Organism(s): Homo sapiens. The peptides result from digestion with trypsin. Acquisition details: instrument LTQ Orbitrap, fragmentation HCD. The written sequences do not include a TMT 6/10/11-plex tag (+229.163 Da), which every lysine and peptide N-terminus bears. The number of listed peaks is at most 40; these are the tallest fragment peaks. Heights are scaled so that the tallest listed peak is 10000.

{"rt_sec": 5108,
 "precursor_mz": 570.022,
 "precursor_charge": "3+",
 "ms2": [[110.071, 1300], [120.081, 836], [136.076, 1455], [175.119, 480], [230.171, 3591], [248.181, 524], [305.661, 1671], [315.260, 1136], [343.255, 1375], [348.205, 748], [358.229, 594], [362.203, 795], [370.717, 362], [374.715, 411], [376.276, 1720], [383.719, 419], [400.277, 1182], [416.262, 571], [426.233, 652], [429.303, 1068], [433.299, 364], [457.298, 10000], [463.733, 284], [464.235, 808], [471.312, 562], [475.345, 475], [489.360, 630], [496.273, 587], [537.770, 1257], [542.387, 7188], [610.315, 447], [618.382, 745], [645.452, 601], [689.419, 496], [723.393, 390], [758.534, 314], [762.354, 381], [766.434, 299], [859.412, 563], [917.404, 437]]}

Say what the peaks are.
376.276	y1 +K
475.345	y2 +V
645.452	y4 +GL
758.534	y5 +L
429.303	y6++ +V
496.273	b2 +EH
610.315	b3 +N
305.661	b3++
723.393	b4 +L
362.203	b4++
426.233	b5++ +Q
110.071	imm H
230.171	whole tag

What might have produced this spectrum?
{"EHNLQVLGLVK": "99%"}

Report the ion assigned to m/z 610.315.
m/z 610.315: b3, the first 3 residues (EHN), charge 1+.

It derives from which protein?
Neogenin (NEO1, Q92859), residues 392 to 402.

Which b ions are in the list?
b2, b3, b4 and b5.